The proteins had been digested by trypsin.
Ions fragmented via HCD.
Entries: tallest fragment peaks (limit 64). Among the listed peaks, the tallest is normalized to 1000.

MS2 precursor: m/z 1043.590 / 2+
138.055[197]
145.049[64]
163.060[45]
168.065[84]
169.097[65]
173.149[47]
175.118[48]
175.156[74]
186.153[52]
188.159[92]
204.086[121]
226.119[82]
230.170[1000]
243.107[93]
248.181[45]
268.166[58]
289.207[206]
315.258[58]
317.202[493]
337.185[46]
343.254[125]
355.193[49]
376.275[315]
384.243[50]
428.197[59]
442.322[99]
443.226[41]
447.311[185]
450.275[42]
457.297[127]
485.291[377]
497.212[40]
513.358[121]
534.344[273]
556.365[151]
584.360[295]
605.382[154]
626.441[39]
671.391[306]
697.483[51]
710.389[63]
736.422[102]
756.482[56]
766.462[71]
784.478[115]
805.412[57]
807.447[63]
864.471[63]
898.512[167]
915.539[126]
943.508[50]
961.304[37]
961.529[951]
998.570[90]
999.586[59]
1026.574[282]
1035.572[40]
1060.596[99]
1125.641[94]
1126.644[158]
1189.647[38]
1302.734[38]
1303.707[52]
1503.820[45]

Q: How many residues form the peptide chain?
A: 17 residues.

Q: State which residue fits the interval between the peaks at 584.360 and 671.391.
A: Observed 87.031, residue mass 87.032, matched to serine (S).

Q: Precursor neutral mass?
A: First m/z − 1.00728, then × 2: 2085.165 Da.

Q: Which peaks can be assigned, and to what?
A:
- y1 +K[TMT6plex], 376.28
- y2 +A, 447.31
- y3 +S, 534.34
- y4 +A, 605.38
- y5 +M, 736.42
- y7 +GA, 864.47
- y8 +P, 961.53
- y9 +V, 1060.60
- b1 +[TMT6plex]-S, 317.20
- b3 +PA, 485.29
- b4 +V, 584.36
- b5 +S, 671.39
- b6 +L, 784.48
- b7 +N, 898.51
- b8 +Q, 1026.57
- b9 +V, 1125.64
- b6-H2O, 766.46
- a1, 289.21
- a3, 457.30
- a4, 556.37
- a6, 756.48
- internal PA, 169.10
- internal PGA, 226.12
- internal NQ, 243.11
- internal PAV, 268.17
- internal PGAMA, 428.20
- internal SLNQ, 443.23
- intact tag, 230.17

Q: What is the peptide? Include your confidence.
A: [TMT6plex]-SPAVSLNQVPGAMASAK[TMT6plex]
Conf.: 0.99